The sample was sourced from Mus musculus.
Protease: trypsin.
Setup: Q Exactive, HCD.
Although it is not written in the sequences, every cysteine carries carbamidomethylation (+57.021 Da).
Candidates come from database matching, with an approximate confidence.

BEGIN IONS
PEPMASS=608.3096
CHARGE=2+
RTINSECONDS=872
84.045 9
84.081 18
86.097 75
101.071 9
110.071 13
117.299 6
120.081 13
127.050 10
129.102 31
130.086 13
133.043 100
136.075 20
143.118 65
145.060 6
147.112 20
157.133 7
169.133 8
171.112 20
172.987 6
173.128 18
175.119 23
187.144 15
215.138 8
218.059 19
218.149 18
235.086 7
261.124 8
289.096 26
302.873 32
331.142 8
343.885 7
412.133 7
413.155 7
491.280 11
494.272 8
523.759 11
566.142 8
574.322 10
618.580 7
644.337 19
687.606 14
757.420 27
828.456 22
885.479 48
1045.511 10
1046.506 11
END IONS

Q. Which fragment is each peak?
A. immonium K-NH3 84.08, immonium L/I 86.10, immonium H 110.07, y1-H2O 129.10, y1-NH3 130.09, immonium C(cam) 133.04, a2 143.12, y1 147.11, b2 171.11, int(CG) 218.06, y2 218.15, int(CGA) 289.10, b3 331.14, y5 491.28, y6 644.34, y7 757.42, y8 828.46, y9 885.48, y10 1045.51, y10 13C 1046.51

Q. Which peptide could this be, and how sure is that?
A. GLCGAIH[Oxidation]SSVAK (probable, 90%)